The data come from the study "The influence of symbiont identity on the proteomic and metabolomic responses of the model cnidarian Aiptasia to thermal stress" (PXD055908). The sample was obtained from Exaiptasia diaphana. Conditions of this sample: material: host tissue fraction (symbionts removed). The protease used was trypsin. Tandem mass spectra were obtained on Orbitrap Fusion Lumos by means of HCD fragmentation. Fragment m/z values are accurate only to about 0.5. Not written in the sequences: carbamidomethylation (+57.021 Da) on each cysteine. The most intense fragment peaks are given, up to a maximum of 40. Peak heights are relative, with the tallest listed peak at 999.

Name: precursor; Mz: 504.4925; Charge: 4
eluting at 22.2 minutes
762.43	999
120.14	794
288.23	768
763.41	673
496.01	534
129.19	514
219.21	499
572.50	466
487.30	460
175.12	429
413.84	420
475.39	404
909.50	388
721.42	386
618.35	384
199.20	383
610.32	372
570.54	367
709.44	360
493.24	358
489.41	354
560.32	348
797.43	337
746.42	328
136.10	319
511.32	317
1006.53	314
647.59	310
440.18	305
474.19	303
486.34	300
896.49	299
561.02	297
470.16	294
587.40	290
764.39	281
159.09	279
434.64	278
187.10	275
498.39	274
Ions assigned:
175.12 → y1
199.20 → a2
475.39 → y8++
560.32 → y10++
797.43 → b7
896.49 → b8
1006.53 → y9
Proposed peptide: LLSHGECVIGGETDEKDR
ID confidence: very likely, 90%
Not ruled out: -
Modified residues: only the fixed ones
Calculated mass: 2013.9426 Da
Share of listed intensity explained: 16%
Cleavages seen: 5 of 17
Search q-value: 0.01
Observed mass: 2013.941 Da